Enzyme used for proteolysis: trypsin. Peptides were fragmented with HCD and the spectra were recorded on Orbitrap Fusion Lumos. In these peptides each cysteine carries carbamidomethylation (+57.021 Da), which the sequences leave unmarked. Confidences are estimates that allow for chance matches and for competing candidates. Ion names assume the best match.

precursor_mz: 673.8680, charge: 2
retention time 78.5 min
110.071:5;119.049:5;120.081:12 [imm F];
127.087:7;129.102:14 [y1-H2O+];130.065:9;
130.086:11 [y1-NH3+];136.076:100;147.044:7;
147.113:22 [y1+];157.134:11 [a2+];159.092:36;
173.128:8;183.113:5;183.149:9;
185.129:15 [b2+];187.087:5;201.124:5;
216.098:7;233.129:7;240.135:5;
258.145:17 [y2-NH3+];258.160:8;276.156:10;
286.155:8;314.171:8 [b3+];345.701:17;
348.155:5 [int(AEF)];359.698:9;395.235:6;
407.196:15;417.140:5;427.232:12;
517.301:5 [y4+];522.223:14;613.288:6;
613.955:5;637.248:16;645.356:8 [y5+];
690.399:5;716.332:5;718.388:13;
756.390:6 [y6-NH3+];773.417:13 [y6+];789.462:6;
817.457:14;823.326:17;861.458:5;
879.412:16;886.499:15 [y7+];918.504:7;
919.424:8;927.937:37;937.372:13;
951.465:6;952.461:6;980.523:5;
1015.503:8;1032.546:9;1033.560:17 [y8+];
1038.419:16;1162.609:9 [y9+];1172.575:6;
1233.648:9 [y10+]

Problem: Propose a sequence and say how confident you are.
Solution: IAEFLQQELQK [0.99]

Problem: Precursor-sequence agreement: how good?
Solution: Computed m/z 673.8694, giving -2.0 ppm error.

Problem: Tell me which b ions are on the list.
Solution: b2 and b3.

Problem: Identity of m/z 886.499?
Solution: m/z 886.499 represents y7+, namely the last 7 residues (LQQELQK), charge 1+.